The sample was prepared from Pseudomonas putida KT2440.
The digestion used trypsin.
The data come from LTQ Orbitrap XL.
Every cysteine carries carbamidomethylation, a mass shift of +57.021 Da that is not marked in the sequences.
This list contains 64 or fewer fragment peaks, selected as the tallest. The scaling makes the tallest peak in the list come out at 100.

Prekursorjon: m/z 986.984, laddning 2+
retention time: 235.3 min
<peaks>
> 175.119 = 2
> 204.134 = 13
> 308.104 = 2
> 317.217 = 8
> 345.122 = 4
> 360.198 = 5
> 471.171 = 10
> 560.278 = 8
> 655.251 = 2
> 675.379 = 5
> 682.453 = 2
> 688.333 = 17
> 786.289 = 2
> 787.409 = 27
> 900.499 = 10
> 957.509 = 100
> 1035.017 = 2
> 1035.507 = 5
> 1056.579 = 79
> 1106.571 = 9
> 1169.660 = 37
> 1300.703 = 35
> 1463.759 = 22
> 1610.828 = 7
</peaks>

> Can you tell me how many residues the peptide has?
17 amino acid residues.

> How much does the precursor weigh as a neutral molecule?
With 1.00728 as the proton mass, (m/z − 1.00728) × 2 = 1971.953 Da.

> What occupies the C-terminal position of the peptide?
The residue is arginine (R).

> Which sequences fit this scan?
TTCFYMIVGLVQAEQGR [high]

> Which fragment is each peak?
175.119 y1, 308.104 int. CF, 345.122 b3-H2O, 360.198 y3, 471.171 int. CFY, 560.278 y5, 655.251 b5-H2O, 688.333 y6, 786.289 b6-H2O, 787.409 y7, 900.499 y8, 957.509 y9, 1056.579 y10, 1169.660 y11, 1300.703 y12, 1463.759 y13, 1610.828 y14